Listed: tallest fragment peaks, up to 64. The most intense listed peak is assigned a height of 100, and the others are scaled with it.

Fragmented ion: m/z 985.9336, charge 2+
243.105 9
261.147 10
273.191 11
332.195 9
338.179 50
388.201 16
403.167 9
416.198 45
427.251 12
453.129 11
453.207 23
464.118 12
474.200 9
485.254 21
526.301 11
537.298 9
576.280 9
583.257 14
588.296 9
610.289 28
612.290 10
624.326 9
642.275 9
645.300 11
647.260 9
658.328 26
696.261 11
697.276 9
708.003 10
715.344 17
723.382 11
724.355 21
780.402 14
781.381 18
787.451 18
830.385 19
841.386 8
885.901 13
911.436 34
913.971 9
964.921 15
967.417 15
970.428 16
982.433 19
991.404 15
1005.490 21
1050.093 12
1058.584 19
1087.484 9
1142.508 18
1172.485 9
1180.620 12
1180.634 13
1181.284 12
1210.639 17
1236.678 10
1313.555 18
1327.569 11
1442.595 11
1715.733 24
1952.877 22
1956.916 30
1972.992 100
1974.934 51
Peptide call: LAAC(cam)LEGN(deam)C(cam)AEGLGTN(deam)YR
Estimated confidence: fairly confident, 95%
Mods: carbamidomethylation on C4, deamidation on N8, carbamidomethylation on C9 and deamidation on N16; Calculated mass: 1969.8510 Da; Precursor mass error: +0.8 ppm; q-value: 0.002; Species: Homo sapiens; Order taken from the database: L1-A3, C9-E11, L13-T15, Y17-R18
Interpreted peaks:
243.105 9 unassigned
261.147 10 unassigned
273.191 11 unassigned
332.195 9 unassigned
338.179 50 y2
388.201 16 a4
403.167 9 internal C(cam)LE
416.198 45 b4
427.251 12 unassigned
453.129 11 unassigned
453.207 23 y3
464.118 12 unassigned
474.200 9 unassigned
485.254 21 unassigned
526.301 11 unassigned
537.298 9 unassigned
576.280 9 unassigned
583.257 14 unassigned
588.296 9 unassigned
610.289 28 unassigned
612.290 10 unassigned
624.326 9 unassigned
642.275 9 unassigned
645.300 11 unassigned
647.260 9 unassigned
658.328 26 b6
696.261 11 unassigned
697.276 9 unassigned
708.003 10 unassigned
715.344 17 b7
723.382 11 unassigned
724.355 21 y6
780.402 14 unassigned
781.381 18 y7
787.451 18 unassigned
830.385 19 b8
841.386 8 unassigned
885.901 13 unassigned
911.436 34 unassigned
913.971 9 unassigned
964.921 15 unassigned
967.417 15 unassigned
970.428 16 unassigned
982.433 19 unassigned
991.404 15 unassigned
1005.490 21 unassigned
1050.093 12 unassigned
1058.584 19 unassigned
1087.484 9 unassigned
1142.508 18 unassigned
1172.485 9 b11-H2O
1180.620 12 unassigned
1180.634 13 unassigned
1181.284 12 unassigned
1210.639 17 unassigned
1236.678 10 unassigned
1313.555 18 y12
1327.569 11 unassigned
1442.595 11 y13
1715.733 24 y15
1952.877 22 unassigned
1956.916 30 unassigned
1972.992 100 unassigned
1974.934 51 unassigned

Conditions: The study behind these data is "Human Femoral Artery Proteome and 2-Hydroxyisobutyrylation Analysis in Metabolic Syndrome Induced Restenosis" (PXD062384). This sample is of Homo sapiens origin. The protein sample was treated with trypsin for digestion. Mass spectrometer used: timsTOF Pro. Multiply charged fragments may be listed at their singly charged m/z, since the data were charge-deconvoluted.